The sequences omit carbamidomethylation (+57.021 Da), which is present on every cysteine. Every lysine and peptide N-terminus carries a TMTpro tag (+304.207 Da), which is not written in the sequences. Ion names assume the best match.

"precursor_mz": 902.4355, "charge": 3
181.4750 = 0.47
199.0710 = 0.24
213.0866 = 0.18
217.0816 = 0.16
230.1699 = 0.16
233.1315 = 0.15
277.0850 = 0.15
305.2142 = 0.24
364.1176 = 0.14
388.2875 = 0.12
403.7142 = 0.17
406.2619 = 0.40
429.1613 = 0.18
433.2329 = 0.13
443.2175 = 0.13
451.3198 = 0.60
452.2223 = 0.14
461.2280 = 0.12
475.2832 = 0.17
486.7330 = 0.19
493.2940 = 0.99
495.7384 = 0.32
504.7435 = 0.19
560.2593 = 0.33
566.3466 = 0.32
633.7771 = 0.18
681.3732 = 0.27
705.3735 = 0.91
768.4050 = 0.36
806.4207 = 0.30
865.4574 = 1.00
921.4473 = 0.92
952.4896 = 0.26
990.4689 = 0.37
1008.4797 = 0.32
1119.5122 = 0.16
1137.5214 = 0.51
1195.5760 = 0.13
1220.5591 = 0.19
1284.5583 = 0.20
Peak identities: 451.3198: y1 +K, 566.3466: y2 +D, 681.3732: y3 +D, 768.4050: y4 +S, 865.4574: y5 +P, 433.2329: y5++, 952.4896: y6 +S, 1195.5760: y8 +DQ, 406.2619: b1 +T, 493.2940: b2 +S, 705.3735: b4 +PD, 806.4207: b5 +T, 921.4473: b6 +D, 1008.4797: b7 +S, 1137.5214: b8 +E, 1284.5583: b9 +M[Oxidation], 475.2832: b2-H2O, 990.4689: b7-H2O, 1119.5122: b8-H2O, 1220.5591: b9-CH4SO, 199.0710: int DT-H2O, 213.0866: int PD, 217.0816: int DT, 277.0850: int EM[Oxidation], 364.1176: int SEM[Oxidation], 429.1613: int PDTD, 305.2142: whole tag
Likeliest peptide: TSPDTDSEM[Oxidation]LIDQSPSDDK
Est. probability: 0.99
Mods: oxidation on M9 | Monoisotopic mass: 2704.2882 Da | Precursor mass error: -1.3 ppm | Backbone bonds with an ion: 15 of 18 | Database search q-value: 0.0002 | From protein: Soluble lamin-associated protein of 75 kDa (Fam169a, Q5XG69) | Neutral mass: 2704.285 Da

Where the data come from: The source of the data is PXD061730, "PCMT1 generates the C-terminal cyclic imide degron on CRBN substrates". The study covers Homo sapiens and Mus musculus. Recorded for this sample: run type: fraction series; material: hippocampus; tmt channels: wild type and Crbn knockout mice (4 each); fraction: 4. The peptides come from proteins digested with trypsin. The mass spectrometer used was Orbitrap Eclipse, with HCD as the fragmentation method.